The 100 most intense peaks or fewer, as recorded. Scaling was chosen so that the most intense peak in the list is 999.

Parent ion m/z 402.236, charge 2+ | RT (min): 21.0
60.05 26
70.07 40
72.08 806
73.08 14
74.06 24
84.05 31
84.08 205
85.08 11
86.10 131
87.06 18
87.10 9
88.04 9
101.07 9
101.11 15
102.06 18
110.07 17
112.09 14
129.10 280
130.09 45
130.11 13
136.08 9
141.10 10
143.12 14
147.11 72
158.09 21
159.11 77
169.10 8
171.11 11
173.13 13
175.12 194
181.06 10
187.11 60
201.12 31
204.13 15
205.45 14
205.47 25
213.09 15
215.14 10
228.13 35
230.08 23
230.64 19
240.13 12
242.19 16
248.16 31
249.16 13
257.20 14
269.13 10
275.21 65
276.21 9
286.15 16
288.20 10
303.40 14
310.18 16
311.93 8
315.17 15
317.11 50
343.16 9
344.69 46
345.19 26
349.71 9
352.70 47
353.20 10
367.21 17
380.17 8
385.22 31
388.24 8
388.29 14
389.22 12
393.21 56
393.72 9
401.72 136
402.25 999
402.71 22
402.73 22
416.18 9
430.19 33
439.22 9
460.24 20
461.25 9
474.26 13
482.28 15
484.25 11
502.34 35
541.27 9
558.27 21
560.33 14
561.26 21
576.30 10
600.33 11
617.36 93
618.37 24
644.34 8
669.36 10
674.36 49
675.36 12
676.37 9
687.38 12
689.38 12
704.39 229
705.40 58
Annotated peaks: 147.11 y1+ | 275.21 y2+ | 388.29 y3+ | 502.34 y4+ | 617.36 y5+ | 704.39 y6+ | 352.70 y6++ | 187.11 b2+ | 416.18 b4+ | 129.10 y1-H2O+ | 130.09 y1-NH3+ | 257.20 y2-H2O+ | 600.33 y5-NH3+ | 687.38 y6-NH3+ | 169.10 b2-H2O+ | 159.11 a2+ | 228.13 internal NI | 230.08 internal DN | 242.19 internal IK | 317.11 internal SDN | 430.19 internal SDNI | 60.05 immonium S | 72.08 immonium V | 84.08 immonium K-NH3 | 86.10 immonium L/I | 87.06 immonium N | 88.04 immonium D | 101.11 immonium K | 73.08 immonium V isotope | 85.08 immonium K-NH3 isotope | 87.10 immonium L/I isotope | 130.11 y1-H2O+ isotope | 276.21 y2+ isotope | 353.20 y6++ isotope | 618.37 y5+ isotope | 705.40 y6+ isotope
Ranking:
#1 VSDNIKK (99%)
Modifications: none
Formula: C34H62N10O12
Monoisotopic mass: 802.4549 Da
Cleavages seen: 6 of 6
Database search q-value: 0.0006
From protein: Ribosome quality control complex subunit NEMF (NEMF, O60524)
Species: Homo sapiens
Measured neutral mass: 802.457 Da
Stretches of unproven order: none

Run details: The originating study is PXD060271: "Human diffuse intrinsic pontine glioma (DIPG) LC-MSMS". Origin (species): Homo sapiens. The peptides result from digestion with trypsin. Instrument used: Q Exactive HF. Fragmentation used: HCD.